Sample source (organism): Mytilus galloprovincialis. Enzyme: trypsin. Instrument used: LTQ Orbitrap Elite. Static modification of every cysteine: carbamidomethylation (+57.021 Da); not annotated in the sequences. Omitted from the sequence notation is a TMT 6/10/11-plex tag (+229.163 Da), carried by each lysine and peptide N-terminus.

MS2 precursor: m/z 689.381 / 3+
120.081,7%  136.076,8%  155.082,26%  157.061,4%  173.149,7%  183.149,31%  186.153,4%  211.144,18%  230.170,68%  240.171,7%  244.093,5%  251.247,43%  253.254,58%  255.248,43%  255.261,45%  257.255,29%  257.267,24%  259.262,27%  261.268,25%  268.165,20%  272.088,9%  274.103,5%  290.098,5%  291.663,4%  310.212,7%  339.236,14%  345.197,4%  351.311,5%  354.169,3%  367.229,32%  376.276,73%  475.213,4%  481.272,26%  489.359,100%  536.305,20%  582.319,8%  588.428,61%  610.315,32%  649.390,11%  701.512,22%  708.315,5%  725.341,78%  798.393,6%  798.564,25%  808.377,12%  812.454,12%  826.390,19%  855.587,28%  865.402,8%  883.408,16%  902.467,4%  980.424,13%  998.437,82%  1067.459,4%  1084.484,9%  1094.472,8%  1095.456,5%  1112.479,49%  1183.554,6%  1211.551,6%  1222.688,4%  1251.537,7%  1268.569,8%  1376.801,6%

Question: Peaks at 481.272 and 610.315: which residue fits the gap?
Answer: The separation is 129.043, consistent with glutamate (E) at residue mass 129.043.

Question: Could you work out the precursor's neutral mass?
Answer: 2065.121 Da, where the mass equals 3 times (m/z − 1.00728).

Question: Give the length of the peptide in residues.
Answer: The peptide has 15 residues.

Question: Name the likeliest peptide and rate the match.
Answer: HNEDTGDNVGPLVLK [99%]

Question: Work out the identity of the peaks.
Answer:
376.276 y1
489.359 y2
588.428 y3
701.512 y4
798.564 y5
855.587 y6
367.229 b1
481.272 b2
610.315 b3
725.341 b4
826.390 b5
883.408 b6
998.437 b7
1112.479 b8
1211.551 b9
1268.569 b10
708.315 b4-NH3
354.169 b4-H2O++
808.377 b5-H2O
865.402 b6-H2O
980.424 b7-H2O
1094.472 b8-H2O
1095.456 b8-NH3
1251.537 b10-NH3
339.236 a1
582.319 a3
798.393 a5
1084.484 a8
1183.554 a9
155.082 GP internal
183.149 PL-CO internal
211.144 PL internal
244.093 NE internal
268.165 GPL internal
274.103 DTG internal
310.212 PLV internal
230.170 whole tag